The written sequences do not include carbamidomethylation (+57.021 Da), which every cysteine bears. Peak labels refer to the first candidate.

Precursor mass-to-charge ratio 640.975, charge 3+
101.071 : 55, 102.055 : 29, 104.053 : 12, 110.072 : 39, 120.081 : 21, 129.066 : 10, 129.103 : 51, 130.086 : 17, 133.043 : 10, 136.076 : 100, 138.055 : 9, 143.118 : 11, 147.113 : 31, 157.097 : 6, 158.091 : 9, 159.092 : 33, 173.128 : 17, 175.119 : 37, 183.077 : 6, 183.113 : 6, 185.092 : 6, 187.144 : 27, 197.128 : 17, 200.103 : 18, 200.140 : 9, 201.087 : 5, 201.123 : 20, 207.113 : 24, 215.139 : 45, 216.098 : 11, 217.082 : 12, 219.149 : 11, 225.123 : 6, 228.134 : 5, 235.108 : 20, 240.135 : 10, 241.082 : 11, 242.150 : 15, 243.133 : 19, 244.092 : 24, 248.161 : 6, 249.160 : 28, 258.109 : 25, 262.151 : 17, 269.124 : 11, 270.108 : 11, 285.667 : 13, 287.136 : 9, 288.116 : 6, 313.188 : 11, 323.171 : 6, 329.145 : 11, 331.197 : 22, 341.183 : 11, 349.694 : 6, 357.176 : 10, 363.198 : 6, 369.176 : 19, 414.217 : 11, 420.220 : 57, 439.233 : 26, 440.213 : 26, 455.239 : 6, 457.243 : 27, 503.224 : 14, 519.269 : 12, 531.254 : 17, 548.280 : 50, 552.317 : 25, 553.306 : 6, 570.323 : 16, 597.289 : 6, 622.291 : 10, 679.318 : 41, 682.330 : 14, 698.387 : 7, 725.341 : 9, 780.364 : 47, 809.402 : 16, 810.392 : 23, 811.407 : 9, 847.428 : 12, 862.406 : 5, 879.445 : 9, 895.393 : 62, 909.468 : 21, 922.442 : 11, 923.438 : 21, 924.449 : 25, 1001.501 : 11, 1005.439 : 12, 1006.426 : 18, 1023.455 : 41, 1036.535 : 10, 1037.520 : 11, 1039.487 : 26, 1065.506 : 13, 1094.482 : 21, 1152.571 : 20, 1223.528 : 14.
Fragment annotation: 895.393 [y8] | 420.220 [y4] | 101.071 [a1] | 548.280 [y5] | 780.364 [y7] | 1023.455 [y9] | 679.318 [y6] | 175.119 [y1] | 102.055 [Imm-E] | 457.243 [b5] | 439.233 [b5-H2O] | 440.213 [b5-NH3] | 552.317 [b6-H2O] | 810.392 [b8-NH3] | 1094.482 [y10] | 369.176 [b4-NH3] | 1006.426 [y9-NH3] | 262.151 [y2] | 531.254 [y5-NH3] | 570.323 [b6] | 1223.528 [y11] | 503.224 [y9-H2O++] | 104.053 [Imm-M] | 1005.439 [y9-H2O] | 269.124 [b3-H2O] | 270.108 [b3-NH3] | 329.145 [internal-QEA] | 313.188 [internal-ALQ] | 287.136 [b3] | 158.091 [a2] | 698.387 [b7] | 363.198 [y3] | 553.306 [b6-NH3]
Call: QGTVALQEAQDTMQGTSR
Confidence: high, 99%
Modifications: none
Elemental formula: C76H129N25O31S
Monoisotopic mass: 1919.9007 Da
Share of listed intensity explained: 42%
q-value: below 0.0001
Protein: Laminin subunit beta-3 (LAMB3, Q13751)
Location: 989-1006
Order taken from the database: Q1-T3, V4-A5

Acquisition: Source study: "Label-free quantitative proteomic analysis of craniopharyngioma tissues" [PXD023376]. The sample was sourced from Homo sapiens. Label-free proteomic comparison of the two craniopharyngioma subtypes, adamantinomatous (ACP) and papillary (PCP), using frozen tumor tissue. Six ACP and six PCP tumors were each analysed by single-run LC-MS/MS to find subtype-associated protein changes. Sample details: material: tumor tissue; clinical group: papillary craniopharyngioma. Protein digestion was performed with trypsin. Spectra were acquired by HCD fragmentation; the instrument was Q Exactive Plus.